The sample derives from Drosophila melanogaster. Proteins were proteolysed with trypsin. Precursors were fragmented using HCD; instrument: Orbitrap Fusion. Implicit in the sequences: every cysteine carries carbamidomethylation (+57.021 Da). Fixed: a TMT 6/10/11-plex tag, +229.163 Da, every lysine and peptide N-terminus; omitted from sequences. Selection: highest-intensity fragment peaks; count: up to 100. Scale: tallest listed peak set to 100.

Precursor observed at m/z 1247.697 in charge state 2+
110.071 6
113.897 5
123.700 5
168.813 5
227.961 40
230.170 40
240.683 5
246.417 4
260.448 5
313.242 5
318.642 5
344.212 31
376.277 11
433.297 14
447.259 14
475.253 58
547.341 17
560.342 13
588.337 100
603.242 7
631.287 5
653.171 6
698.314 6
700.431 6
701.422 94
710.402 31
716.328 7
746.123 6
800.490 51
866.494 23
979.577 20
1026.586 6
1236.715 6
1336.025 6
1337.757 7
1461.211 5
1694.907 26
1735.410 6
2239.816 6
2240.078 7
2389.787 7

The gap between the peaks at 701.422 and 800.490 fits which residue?
For a gap of 99.068, the match is valine (V), with residue mass 99.068.

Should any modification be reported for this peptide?
No, there is none to report.

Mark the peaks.
intact tag = 230.17; b1 = 344.21; y1 = 376.28; y2 = 433.30; a2 = 447.26; b2 = 475.25; y3 = 547.34; a3 = 560.34; b3 = 588.34; int PEMTGS = 603.24; b4 = 701.42; y4 = 710.40; b5 = 800.49; y6 = 866.49; y7 = 979.58; b7 = 1026.59; y10 = 1236.72; y11 = 1337.76; y14 = 1694.91

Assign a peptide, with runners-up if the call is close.
NMIIVPEMTGSIIGVYNGK [0.99]